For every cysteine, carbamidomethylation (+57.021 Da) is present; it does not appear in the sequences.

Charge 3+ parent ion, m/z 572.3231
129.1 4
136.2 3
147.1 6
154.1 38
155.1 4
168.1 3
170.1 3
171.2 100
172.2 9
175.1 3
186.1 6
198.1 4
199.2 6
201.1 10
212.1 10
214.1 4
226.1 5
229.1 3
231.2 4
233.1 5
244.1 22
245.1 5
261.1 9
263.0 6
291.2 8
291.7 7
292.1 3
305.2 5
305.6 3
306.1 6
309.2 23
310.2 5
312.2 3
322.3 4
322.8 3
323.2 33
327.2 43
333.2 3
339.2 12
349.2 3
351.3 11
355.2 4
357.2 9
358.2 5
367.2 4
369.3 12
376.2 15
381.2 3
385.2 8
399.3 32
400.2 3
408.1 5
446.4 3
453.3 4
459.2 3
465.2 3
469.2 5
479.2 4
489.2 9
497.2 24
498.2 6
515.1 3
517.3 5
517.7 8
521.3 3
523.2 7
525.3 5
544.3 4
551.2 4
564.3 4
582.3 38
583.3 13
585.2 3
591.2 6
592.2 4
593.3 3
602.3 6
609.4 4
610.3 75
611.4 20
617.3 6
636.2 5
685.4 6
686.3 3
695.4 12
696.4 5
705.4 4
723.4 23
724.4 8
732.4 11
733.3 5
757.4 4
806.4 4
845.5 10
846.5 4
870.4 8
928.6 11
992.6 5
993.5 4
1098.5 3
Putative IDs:
  ERPNLIM[Oxidation]LDFLLPK: firm
PTMs: oxidation on M7
Theoretical neutral mass: 1713.9488 Da
Matched intensity: 37%
Bond coverage: 9 of 13
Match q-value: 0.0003
Precursor neutral mass: 1713.947 Da
Order taken from the database: E1-N4, F10-L11
Peak assignments: 610.3 is b5 | 582.3 is a5 | 497.2 is b4 | 309.2 is y5++ | 723.4 is b6 | 244.1 is y2 | 611.4 is b5 isotope | 695.4 is a6 | 339.2 is y3-H2O | 732.4 is y6 | 845.5 is y7 | 357.2 is y3 | 724.4 is b6 isotope | 870.4 is b7 | 498.2 is b4 isotope | 617.3 is y5 | 147.1 is y1 | 733.3 is y6 isotope | 992.6 is y8 | 226.1 is y2-H2O | 846.5 is y7 isotope | 355.2 is a3 | 453.3 is y4-NH3 | 705.4 is b6-H2O | 129.1 is y1-H2O | 479.2 is b4-H2O | 1098.5 is b9

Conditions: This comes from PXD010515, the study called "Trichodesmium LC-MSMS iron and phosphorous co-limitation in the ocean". Source organism: Trichodesmium erythraeum IMS101. Proteolysis was carried out with trypsin. Spectra were acquired on Orbitrap Fusion. Expect fragment mass errors of up to 0.5 m/z.